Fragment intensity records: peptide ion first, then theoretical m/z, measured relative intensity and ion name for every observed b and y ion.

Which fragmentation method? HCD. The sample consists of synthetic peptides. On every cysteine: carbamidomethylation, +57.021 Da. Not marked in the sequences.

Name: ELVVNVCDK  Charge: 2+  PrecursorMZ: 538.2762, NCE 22
<peaks>
147.113=2 <y1>
243.134=41 <b2>
262.140=4 <y2>
342.202=18 <b3>
367.679=13 <y6^2>
417.213=23 <y7^2>
422.170=21 <y3>
441.271=3 <b4>
473.755=2 <y8^2>
521.239=22 <y4>
635.282=100 <y5>
734.350=95 <y6>
833.419=59 <y7>
946.503=1 <y8>
</peaks>

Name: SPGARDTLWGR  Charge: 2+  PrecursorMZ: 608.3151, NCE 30
<peaks>
175.119=78 <y1>
185.092=22 <b2>
232.140=22 <y2>
418.220=22 <y3>
452.243=11 <y7^2>
469.252=11 <b5>
487.762=8 <y8^2>
516.273=70 <y9^2>
531.304=11 <y4>
564.799=32 <y10^2>
584.279=100 <b6>
632.352=95 <y5>
747.378=32 <y6>
798.410=57 <b8>
984.490=41 <b9>
1041.511=51 <b10>
</peaks>

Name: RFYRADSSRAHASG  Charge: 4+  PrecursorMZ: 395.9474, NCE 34
<peaks>
163.071=34 <y2>
234.108=2 <y3>
304.177=6 <b2>
312.174=10 <b4^2>
380.528=45 <b9^3>
404.207=16 <b10^3>
405.206=46 <b6^2>
448.722=4 <b7^2>
449.894=100 <b11^3>
467.240=7 <b3>
473.573=6 <b12^3>
492.238=4 <b8^2>
570.289=2 <b9^2>
598.306=4 <y6>
605.807=17 <b10^2>
674.337=3 <b11^2>
</peaks>

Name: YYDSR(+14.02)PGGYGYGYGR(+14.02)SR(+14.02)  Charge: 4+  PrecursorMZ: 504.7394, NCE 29
<peaks>
327.134=2 <b2>
362.198=1 <y6^2>
439.883=2 <y12^3>
472.241=2 <y8^2>
496.588=1 <y13^3>
525.599=50 <y14^3>
563.941=100 <y15^3>
610.794=1 <y11^2>
618.296=64 <y16^3>
659.320=10 <y12^2>
</peaks>

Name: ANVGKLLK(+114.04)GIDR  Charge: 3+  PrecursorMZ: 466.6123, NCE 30
<peaks>
175.119=18 <y1>
186.087=62 <b2>
285.156=4 <b3>
290.146=10 <y2>
351.698=8 <y5^2>
403.230=7 <y3>
408.240=5 <y6^2>
460.251=78 <y4>
464.782=5 <y7^2>
528.830=23 <y8^2>
557.341=100 <y9^2>
583.356=5 <b6>
606.875=61 <y10^2>
663.896=12 <y11^2>
696.440=7 <b7>
702.389=31 <y5>
815.473=30 <y6>
928.557=27 <y7>
1113.674=2 <y9>
</peaks>

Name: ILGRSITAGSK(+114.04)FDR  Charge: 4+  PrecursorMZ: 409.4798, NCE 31
<peaks>
175.119=38 <y1>
219.111=2 <y3^2>
227.175=8 <b2>
264.169=1 <b5^2>
290.146=25 <y2>
340.180=9 <y4^2>
383.696=30 <y5^2>
412.206=11 <y6^2>
435.264=1 <b9^2>
437.214=100 <y3>
447.725=7 <y7^2>
451.241=20 <y11^3>
507.943=11 <y13^3>
527.330=17 <b5>
640.414=4 <b6>
676.357=6 <y11^2>
679.352=15 <y4>
741.462=3 <b7>
766.384=27 <y5>
812.499=2 <b8>
823.406=26 <y6>
869.520=2 <b9>
894.443=12 <y7>
995.490=2 <y8>
</peaks>

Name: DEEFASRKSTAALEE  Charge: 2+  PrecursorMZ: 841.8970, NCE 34
<peaks>
148.060=9 <y1>
245.077=100 <b2>
277.103=11 <y2>
374.119=74 <b3>
390.187=6 <y3>
461.224=2 <y4>
521.188=10 <b4>
525.746=2 <b9^2>
576.270=2 <b10^2>
581.807=3 <y11^2>
592.225=4 <b5>
611.789=3 <b11^2>
633.309=12 <y6>
647.307=5 <b12^2>
655.341=3 <y12^2>
703.849=4 <b13^2>
719.862=2 <y13^2>
768.370=5 <b14^2>
784.384=2 <y14^2>
835.358=6 <b7>
848.436=2 <y8>
963.453=6 <b8>
1004.537=2 <y9>
1091.569=4 <y10>
1151.533=2 <b10>
1162.606=10 <y11>
1222.570=3 <b11>
1293.607=4 <b12>
1309.675=1 <y12>
</peaks>

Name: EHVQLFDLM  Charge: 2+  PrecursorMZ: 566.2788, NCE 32
<peaks>
150.058=100 <y1>
263.142=27 <y2>
267.109=37 <b2>
366.177=45 <b3>
377.698=2 <b6^2>
435.211=2 <b7^2>
494.236=47 <b4>
607.320=65 <b5>
754.388=19 <b6>
869.415=96 <b7>
982.499=14 <b8>
</peaks>

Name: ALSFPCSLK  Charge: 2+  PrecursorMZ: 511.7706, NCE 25
<peaks>
147.113=2 <y1>
185.128=38 <b2>
272.160=10 <b3>
302.660=7 <y5^2>
347.229=2 <y3>
376.194=3 <y6^2>
419.710=2 <y7^2>
476.252=3 <y8^2>
507.260=2 <y4>
604.312=52 <y5>
751.381=16 <y6>
838.413=100 <y7>
</peaks>

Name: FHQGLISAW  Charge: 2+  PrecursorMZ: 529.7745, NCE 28
<peaks>
205.097=100 <y1>
276.134=28 <y2>
285.135=7 <b2>
348.695=1 <b6^2>
363.166=6 <y3>
392.211=3 <b7^2>
413.193=5 <b3>
427.730=2 <b8^2>
470.215=3 <b4>
476.250=2 <y4>
583.299=21 <b5>
696.383=34 <b6>
783.415=21 <b7>
854.452=50 <b8>
</peaks>

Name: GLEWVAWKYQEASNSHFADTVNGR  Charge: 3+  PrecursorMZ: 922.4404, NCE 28
<peaks>
171.113=25 <b2>
175.119=19 <y1>
232.140=6 <y2>
300.155=19 <b3>
486.235=31 <b4>
508.749=19 <y9^2>
546.299=31 <y5>
552.265=6 <y10^2>
585.303=25 <b5>
652.803=6 <y12^2>
656.340=19 <b6>
661.326=19 <y6>
688.321=19 <y13^2>
732.363=38 <y7>
752.842=12 <y14^2>
879.432=50 <y8>
898.403=50 <y16^2>
943.945=12 <b16^2>
962.451=62 <y17^2>
1016.491=19 <y9>
1017.479=12 <b17^2>
1055.490=69 <y18^2>
1091.009=100 <y19^2>
1103.523=12 <y10>
1133.578=6 <b9>
1140.543=31 <y20^2>
1210.569=6 <b21^2>
1233.583=6 <y21^2>
1261.636=6 <b10>
1304.598=12 <y12>
</peaks>

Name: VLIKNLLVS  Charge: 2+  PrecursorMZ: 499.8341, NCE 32
<peaks>
106.050=18 <y1>
205.118=32 <y2>
213.160=30 <b2>
326.244=5 <b3>
397.779=3 <b7^2>
568.382=22 <b5>
673.424=7 <y6>
681.466=100 <b6>
786.508=13 <y7>
794.550=77 <b7>
893.618=4 <b8>
899.592=3 <y8>
</peaks>

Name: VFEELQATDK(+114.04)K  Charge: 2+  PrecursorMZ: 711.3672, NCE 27
<peaks>
247.144=68 <b2>
376.187=25 <b3>
389.251=20 <y2>
504.278=17 <y3>
505.229=39 <b4>
588.299=21 <y9^2>
605.325=71 <y4>
618.313=23 <b5>
661.833=35 <y10^2>
676.362=100 <y5>
746.372=14 <b6>
804.421=90 <y6>
917.505=72 <y7>
1046.548=65 <y8>
1175.590=57 <y9>
</peaks>